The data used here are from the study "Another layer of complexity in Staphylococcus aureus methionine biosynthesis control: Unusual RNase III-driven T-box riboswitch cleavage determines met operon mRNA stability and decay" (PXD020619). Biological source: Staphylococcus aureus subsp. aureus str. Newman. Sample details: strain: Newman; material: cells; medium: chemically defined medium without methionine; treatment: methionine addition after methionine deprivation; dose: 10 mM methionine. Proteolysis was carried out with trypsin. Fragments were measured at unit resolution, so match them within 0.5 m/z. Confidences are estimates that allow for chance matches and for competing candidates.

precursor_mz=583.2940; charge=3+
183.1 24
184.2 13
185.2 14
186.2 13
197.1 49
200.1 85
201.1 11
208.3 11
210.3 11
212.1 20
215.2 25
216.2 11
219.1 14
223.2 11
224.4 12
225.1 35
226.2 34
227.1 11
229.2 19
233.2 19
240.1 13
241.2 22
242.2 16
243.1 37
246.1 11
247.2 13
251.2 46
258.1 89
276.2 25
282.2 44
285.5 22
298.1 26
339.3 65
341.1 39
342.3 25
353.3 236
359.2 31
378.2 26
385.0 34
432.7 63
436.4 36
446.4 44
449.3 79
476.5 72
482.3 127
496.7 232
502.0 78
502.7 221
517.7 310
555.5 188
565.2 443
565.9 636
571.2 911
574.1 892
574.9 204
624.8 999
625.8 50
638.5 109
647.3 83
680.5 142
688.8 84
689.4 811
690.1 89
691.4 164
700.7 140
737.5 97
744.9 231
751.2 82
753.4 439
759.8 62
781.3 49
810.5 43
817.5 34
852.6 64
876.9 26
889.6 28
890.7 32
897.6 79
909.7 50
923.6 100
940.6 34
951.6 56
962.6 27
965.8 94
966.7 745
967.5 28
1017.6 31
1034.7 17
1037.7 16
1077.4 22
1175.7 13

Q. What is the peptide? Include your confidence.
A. EIQETLHPMGGLQER[+10.0083]
Confidence: 0.99
Other possibilities: n/a

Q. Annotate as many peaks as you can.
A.
555.5 → y4
897.6 → y8
449.3 → y8++
517.7 → y9++
574.1 → y10++
624.8 → y11++
689.4 → y12++
753.4 → y13++
502.7 → y13+++
243.1 → b2
680.5 → y12-H2O++
225.1 → b2-H2O
353.3 → b3-H2O
482.3 → b4-H2O
215.2 → a2
744.9 → y13-NH3++ or y13-H2O++

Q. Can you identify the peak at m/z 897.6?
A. That peak, m/z 897.6, is y8: the last 8 residues (PMGGLQER), charge 1+.

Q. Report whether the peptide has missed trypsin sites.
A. None present.

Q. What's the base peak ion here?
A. Ion y11++ is the peak at m/z 624.8: the last 11 residues (TLHPMGGLQER), charge 2+.

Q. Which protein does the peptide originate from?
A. Putative cysteine ligase BshC (bshC, A6QG77), residues 488 to 502.